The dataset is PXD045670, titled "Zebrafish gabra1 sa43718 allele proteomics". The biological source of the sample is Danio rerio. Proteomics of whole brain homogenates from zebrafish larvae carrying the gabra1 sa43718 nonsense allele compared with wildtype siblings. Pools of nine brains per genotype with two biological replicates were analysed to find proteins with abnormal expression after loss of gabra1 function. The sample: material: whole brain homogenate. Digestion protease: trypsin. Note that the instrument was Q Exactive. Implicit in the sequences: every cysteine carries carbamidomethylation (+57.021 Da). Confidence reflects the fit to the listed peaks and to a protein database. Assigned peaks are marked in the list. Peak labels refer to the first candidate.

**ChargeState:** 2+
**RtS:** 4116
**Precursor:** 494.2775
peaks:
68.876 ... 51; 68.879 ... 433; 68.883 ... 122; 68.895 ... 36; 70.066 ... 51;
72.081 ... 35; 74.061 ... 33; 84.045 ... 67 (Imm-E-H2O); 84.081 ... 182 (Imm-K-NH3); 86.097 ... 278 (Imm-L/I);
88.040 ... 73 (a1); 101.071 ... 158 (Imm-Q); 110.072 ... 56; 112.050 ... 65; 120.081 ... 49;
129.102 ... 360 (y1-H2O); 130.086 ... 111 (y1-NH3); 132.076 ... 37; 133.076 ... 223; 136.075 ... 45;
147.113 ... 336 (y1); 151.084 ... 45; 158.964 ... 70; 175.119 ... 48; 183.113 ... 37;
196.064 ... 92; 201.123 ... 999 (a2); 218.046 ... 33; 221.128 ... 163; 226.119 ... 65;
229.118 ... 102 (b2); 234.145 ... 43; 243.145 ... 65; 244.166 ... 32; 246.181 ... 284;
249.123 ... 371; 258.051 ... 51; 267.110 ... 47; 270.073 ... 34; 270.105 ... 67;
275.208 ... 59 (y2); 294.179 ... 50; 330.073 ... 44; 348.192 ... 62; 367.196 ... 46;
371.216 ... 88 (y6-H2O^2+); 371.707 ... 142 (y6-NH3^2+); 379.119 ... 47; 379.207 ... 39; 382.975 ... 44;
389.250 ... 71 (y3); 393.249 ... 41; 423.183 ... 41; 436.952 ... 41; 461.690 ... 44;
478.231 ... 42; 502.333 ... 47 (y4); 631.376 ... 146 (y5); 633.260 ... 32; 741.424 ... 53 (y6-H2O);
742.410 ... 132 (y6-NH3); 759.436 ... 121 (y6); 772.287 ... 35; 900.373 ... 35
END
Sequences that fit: {"DIQEINKK": "confident, 99%"}
Mass error: +0.8 ppm | Matched intensity: 51% | Bonds covered: 6 of 7 | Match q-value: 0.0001 | Protein match: Apolipoprotein Ea (apoea, Q503V2) | Protein positions: 155-162 | Species: Danio rerio | Observed mass: 986.540 Da